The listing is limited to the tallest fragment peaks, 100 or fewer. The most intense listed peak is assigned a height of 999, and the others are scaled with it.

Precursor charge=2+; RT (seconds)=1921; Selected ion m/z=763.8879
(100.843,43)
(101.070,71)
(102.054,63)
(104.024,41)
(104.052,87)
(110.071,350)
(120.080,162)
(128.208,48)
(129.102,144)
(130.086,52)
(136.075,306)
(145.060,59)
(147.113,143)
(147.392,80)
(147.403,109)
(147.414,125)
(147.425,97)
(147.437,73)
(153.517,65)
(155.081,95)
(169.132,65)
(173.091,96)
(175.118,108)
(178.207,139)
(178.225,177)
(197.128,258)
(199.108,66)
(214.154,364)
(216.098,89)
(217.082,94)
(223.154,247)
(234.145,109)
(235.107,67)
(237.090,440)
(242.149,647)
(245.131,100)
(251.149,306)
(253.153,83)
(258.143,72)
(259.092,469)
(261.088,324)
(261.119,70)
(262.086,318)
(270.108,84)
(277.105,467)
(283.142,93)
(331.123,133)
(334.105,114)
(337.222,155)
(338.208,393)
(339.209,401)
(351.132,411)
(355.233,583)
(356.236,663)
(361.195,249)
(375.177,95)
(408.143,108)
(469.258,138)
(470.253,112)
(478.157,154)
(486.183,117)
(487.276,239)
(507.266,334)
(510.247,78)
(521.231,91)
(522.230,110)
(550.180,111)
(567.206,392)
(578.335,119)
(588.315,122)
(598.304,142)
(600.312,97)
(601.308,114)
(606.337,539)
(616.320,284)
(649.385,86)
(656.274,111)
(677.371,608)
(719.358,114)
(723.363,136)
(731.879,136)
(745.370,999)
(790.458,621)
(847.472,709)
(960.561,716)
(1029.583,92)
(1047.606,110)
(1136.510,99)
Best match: HIQQVALGISENM(ox)A [confident]
Modifications: oxidation on M13
Calculated monoisotopic mass: 1525.7559 Da
Precursor error: +3.5 ppm
Intensity explained: 47%
Backbone bonds with an ion: 11 of 13
Observed mass: 1525.761 Da
Fragment matches: {"101.070": "immonium Q", "102.054": "immonium E", "104.052": "immonium M", "110.071": "immonium H", "173.091": "y2-CH4SO", "223.154": "a2", "237.090": "y2", "242.149": "internal ALG", "251.149": "b2", "258.143": "internal GIS", "331.123": "internal SEN", "334.105": "y3-NH3", "351.132": "y3", "355.233": "internal ALGI", "361.195": "b3-H2O", "478.157": "internal SENM(ox)", "507.266": "b4", "550.180": "y5-NH3", "567.206": "y5", "578.335": "a5", "588.315": "b5-H2O", "606.337": "b5", "649.385": "a6", "677.371": "b6", "719.358": "b13^2+", "731.879": "precursor-CH4SO^2+", "790.458": "b7", "847.472": "b8", "960.561": "b9", "1029.583": "b10-H2O", "1047.606": "b10"}

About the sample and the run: Experimental condition: run type: standard; material: synthetic tryptic peptide pool. The instrument was Orbitrap Fusion ETD, and the fragmentation method was HCD. Sample: chemically synthesised peptides.